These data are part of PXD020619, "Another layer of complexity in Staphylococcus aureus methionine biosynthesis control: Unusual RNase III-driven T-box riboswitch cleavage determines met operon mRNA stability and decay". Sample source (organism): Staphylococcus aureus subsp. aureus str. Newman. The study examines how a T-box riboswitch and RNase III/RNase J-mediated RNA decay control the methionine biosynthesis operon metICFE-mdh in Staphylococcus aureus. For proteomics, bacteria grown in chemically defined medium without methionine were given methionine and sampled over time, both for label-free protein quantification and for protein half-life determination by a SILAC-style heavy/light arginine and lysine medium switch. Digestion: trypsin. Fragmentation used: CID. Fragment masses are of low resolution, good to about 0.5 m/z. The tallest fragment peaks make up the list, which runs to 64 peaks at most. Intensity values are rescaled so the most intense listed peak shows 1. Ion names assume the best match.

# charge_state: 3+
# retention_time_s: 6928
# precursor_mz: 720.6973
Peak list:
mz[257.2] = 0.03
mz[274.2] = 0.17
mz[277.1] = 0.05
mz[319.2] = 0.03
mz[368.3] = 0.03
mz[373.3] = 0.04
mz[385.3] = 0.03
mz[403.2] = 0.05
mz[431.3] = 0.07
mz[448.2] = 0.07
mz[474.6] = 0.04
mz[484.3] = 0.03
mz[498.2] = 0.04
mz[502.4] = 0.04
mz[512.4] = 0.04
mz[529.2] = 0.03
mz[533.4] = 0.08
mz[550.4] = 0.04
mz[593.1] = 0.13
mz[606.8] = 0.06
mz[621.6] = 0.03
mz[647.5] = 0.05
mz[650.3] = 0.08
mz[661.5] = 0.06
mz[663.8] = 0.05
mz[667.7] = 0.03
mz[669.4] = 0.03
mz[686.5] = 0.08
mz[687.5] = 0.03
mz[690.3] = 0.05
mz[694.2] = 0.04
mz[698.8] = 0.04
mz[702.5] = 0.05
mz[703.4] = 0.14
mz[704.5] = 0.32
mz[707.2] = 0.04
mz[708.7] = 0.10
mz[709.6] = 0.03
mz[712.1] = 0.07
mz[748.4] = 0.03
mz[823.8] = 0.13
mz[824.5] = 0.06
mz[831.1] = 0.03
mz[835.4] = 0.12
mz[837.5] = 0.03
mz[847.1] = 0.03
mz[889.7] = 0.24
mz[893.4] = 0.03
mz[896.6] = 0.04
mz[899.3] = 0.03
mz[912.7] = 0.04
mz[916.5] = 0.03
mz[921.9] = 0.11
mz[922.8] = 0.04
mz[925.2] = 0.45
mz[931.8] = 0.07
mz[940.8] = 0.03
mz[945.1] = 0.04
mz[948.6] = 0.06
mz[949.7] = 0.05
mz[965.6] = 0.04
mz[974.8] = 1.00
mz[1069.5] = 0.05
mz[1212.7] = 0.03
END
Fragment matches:
498.2  y4
661.5  y5 +Y
748.4  y6 +S
835.4  y7 +S
948.6  y8 +I
823.8  y14^2+
889.7  y15^2+ +M
925.2  y16^2+ +A
974.8  y17^2+ +V
650.3  y17^3+
1212.7  b11
707.2  b13^2+ +IS
Top candidate: VLVAMDEFHGIISSYQANR[Label:13C(6)15N(4)]
Probability: 0.99
Mods: a heavy SILAC label on R19; Theoretical neutral mass: 2159.0709 Da; Precursor error: -0.4 ppm; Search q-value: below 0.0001; Taxon: Staphylococcus aureus